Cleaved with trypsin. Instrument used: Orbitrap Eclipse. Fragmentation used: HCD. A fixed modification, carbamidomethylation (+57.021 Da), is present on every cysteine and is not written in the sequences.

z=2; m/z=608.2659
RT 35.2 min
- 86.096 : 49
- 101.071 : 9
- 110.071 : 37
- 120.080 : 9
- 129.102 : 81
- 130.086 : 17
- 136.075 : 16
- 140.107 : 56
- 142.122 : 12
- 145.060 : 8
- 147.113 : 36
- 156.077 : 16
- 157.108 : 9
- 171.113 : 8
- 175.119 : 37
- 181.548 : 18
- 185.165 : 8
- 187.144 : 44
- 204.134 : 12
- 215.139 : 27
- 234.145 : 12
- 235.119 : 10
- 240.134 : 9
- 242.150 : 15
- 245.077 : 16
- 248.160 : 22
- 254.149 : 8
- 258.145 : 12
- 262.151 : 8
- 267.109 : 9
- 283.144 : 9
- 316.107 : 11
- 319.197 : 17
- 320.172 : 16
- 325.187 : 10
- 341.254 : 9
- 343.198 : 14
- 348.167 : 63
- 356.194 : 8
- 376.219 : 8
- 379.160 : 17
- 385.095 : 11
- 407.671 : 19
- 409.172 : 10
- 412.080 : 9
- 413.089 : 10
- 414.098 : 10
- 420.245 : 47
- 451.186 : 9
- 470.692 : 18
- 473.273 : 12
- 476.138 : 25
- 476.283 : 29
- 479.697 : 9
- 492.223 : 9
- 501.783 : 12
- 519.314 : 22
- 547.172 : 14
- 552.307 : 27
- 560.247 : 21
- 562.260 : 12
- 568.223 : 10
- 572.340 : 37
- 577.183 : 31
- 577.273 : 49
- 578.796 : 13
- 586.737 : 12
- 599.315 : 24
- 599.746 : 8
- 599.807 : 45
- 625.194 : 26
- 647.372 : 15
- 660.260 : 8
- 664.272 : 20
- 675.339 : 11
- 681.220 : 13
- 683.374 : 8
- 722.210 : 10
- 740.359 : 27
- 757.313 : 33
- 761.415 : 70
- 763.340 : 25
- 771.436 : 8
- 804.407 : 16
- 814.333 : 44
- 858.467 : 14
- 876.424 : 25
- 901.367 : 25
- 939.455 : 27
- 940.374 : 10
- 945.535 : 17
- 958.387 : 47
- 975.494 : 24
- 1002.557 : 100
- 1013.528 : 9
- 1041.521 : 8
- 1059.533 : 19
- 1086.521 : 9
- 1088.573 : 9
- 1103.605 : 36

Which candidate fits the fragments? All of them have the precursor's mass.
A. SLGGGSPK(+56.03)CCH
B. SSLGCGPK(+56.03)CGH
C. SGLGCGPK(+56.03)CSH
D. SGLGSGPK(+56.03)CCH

D, that is, SGLGSGPK(+56.03)CCH. A count of matched b and y ions gives 11 for A, 1 for B, 7 for C and 14 for D.

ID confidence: 0.90
Explained peaks: immonium L/I at 86.096, y8 at 958.387, y6 at 814.333, immonium H at 110.071, y5 at 757.313, y3 at 476.138, y7 at 901.367, y6^2 at 407.671, y8-18^2 at 470.692, y5^2 at 379.160, y1 at 156.077, b3 at 258.145, y2 at 316.107, y8-18 at 940.374, b3-18 at 240.134, y8^2 at 479.697, y7^2 at 451.186, y4 at 660.260, b2 at 145.060